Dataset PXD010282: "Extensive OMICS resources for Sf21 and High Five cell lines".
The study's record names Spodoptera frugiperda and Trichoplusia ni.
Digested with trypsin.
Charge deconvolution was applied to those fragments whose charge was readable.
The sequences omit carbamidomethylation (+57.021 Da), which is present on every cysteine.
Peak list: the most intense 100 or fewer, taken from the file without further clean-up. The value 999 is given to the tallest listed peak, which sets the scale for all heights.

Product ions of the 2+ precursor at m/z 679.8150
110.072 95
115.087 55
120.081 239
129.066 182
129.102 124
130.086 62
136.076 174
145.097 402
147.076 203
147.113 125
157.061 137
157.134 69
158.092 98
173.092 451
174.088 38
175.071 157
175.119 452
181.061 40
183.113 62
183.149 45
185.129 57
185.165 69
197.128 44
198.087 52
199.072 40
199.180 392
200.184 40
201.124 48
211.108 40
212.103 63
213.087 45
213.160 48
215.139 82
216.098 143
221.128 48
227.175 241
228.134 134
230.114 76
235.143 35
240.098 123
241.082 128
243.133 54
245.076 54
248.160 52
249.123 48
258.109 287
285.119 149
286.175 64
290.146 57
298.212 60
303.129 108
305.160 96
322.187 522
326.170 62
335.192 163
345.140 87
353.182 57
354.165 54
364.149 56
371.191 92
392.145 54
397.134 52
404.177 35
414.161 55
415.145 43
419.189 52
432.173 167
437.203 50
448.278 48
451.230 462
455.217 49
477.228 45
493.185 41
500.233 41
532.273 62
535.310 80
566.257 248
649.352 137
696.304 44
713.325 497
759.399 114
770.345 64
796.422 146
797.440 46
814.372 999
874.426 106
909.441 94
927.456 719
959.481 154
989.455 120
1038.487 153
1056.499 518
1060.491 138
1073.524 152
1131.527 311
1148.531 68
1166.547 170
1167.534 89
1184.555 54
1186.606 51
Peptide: SSQELTFDEFR [0.99]
Modifications: none
Monoisotopic mass: 1357.6150 Da
Error: +0.3 ppm
Matched intensity: 57%
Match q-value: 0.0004
Measured neutral mass: 1357.615 Da
Order not shown by the fragments: none
Annotation: 120.081 = immonium F, 147.076 = a2+, 157.061 = b2-H2O+, 158.092 = y1-NH3+, 175.071 = b2+, 175.119 = y1+, 197.128 = int LT-H2O, 198.087 = int SQ-H2O, 215.139 = int LT, 216.098 = int SQ, 221.128 = int TF-CO, 230.114 = int QE-CO, 240.098 = int QE-H2O, 243.133 = int EL, 245.076 = int DE, 249.123 = int TF, 258.109 = int QE, 285.119 = b3-H2O+, 303.129 = b3+, 305.160 = y2-NH3+, 322.187 = y2+, 345.140 = int SQE, 353.182 = int QEL-H2O, 364.149 = int TFD, 371.191 = int QEL, 392.145 = int FDE, 404.177 = a4+, 414.161 = b4-H2O+, 415.145 = b4-NH3+, 432.173 = b4+, 451.230 = y3+, 566.257 = y4+, 696.304 = y5-NH3+, 713.325 = y5+, 814.372 = y6+, 909.441 = y7-H2O+, 927.456 = y7+, 1038.487 = y8-H2O+, 1056.499 = y8+, 1166.547 = y9-H2O+, 1167.534 = y9-NH3+, 1184.555 = y9+